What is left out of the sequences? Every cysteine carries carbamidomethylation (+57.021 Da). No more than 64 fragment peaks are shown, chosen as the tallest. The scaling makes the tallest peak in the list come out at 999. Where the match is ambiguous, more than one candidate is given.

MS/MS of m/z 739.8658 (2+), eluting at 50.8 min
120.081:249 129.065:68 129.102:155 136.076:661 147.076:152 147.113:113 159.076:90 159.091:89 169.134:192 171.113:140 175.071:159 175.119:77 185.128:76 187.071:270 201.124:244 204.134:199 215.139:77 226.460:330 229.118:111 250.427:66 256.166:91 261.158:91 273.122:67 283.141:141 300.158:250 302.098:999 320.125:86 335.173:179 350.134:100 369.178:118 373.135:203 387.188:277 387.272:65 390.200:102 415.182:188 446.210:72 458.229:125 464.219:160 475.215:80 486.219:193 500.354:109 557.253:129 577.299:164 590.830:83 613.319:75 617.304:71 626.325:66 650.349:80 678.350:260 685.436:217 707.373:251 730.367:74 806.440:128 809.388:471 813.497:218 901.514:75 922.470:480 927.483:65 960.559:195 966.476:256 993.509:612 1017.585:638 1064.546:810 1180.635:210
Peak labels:
147.11,y1
204.13,y2
335.17,y3
464.22,y4
577.30,y5
678.35,y6
809.39,y7
922.47,y8
993.51,y9
1064.55,y10
187.07,b2
302.10,b3
415.18,b4
486.22,b5
557.25,b6
129.10,y1-H2O
446.21,y4-H2O
159.08,a2
387.19,a4
185.13,int IA
201.12,int DI-CO
215.14,int TL
229.12,int DI
256.17,int IAA
Leading candidate: ADDIAALMTLEMGK - very high, 99%
PTMs: none; Molecular formula: C62H107N15O22S2; Calculated monoisotopic mass: 1477.7157 Da; Precursor error: +0.9 ppm; Share of listed intensity explained: 50%; Cleavages seen: 12 of 13; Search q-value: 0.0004; Observed mass: 1477.717 Da; Residues whose order the peaks leave open: A1-D2
Probable co-eluting peptide: LGEYGFQNAILVR [z=2] - b2 171.11, y1 175.12, y3 387.27, y4 500.35, y6 685.44, y7 813.50, y8 960.56, y9 1017.59

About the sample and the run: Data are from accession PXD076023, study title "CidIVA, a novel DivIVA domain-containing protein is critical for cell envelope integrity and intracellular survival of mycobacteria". Cleavage enzyme: trypsin. For these measurements the instrument was orbitrap and fragmentation was done by HCD.